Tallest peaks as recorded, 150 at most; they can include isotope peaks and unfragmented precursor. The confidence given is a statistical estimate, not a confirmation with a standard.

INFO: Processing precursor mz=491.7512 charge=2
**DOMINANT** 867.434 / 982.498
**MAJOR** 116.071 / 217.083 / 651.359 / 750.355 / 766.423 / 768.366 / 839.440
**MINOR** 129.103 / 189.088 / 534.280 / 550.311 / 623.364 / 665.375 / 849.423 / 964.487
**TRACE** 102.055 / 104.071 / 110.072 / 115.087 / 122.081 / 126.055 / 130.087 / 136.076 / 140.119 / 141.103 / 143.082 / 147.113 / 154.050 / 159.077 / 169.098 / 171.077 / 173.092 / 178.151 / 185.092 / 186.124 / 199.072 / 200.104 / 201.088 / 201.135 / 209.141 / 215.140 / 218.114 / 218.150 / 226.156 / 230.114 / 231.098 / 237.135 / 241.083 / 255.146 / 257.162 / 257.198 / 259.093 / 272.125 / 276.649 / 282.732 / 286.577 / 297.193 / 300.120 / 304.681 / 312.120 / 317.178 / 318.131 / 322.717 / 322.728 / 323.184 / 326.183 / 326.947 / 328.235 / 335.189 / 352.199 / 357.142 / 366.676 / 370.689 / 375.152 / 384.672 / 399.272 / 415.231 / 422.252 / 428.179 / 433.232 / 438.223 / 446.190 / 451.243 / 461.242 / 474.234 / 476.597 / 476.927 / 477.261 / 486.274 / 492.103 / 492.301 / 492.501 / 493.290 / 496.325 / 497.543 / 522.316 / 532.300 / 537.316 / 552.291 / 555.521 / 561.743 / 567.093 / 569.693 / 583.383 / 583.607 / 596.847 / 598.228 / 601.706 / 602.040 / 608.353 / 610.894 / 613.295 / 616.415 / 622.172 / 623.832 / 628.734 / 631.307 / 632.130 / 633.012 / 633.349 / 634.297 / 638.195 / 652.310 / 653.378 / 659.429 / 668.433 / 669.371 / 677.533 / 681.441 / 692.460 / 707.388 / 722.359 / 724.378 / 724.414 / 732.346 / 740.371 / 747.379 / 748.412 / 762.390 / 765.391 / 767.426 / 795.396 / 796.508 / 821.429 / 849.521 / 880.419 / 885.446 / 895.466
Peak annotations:
116.071 y1 +P
215.140 y2 +V
352.199 y3 +H
537.316 y5 +GK
608.353 y6 +A
304.681 y6++
665.375 y7 +G
766.423 y8 +T
895.466 y9 +E
217.083 b2 +SE
318.131 b3 +T
375.152 b4 +G
446.190 b5 +A
631.307 b7 +GK
768.366 b8 +H
867.434 b9 +V
748.412 y8-H2O
199.072 b2-H2O
300.120 b3-H2O
357.142 b4-H2O
428.179 b5-H2O
613.295 b7-H2O
750.355 b8-H2O
849.423 b9-H2O
189.088 a2
740.371 a8
839.440 a9
982.498 precursor
159.077 TG internal
186.124 GK internal
209.141 HV-CO internal
230.114 TGA internal
231.098 ET internal
237.135 HV internal
257.162 AGK internal
323.184 GKH internal
422.252 GKHV internal
102.055 imm(E)
110.072 imm(H)
767.426 y8 isotope
What it could be:
#1 SETGAGKHVP | 99%
Elemental formula: C41H67N13O15
Monoisotopic mass: 981.4880 Da
Precursor mass error: -0.1 ppm
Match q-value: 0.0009

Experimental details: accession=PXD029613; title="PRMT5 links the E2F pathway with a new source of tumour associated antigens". Biological source: Homo sapiens. Sample conditions: strain: HCT116; material: colon cancer cells. Was there a digestion step? No, the peptides were measured without protease treatment. Instrument used: Orbitrap Fusion Lumos.